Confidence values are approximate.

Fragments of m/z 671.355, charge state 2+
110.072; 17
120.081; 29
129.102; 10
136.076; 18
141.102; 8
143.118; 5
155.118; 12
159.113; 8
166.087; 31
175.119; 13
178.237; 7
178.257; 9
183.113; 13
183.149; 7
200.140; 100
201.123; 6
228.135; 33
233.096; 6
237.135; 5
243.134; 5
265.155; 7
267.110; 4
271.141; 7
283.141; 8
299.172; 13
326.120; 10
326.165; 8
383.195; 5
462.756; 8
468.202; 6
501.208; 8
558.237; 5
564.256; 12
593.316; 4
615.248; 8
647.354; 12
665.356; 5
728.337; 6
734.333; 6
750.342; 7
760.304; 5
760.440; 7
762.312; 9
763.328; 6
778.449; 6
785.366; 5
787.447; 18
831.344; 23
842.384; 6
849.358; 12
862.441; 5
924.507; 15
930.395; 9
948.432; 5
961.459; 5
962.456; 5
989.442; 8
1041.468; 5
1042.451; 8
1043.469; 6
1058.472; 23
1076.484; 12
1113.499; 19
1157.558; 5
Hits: {"GVNFHDLVVWR": 0.75}
Observed mass: 1340.695 Da
Identified fragments: 110.072 immonium H; 120.081 immonium F; 129.102 a2; 175.119 y1; 271.141 b3; 462.756 y7^2; 593.316 y9^2; 787.447 y6; 924.507 y7

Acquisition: Sample species: Moorella thermoacetica ATCC 39073. The sample: strain: ATCC 39073. Protein digestion was performed with trypsin. Precursors were fragmented using HCD; instrument: Orbitrap Fusion Lumos.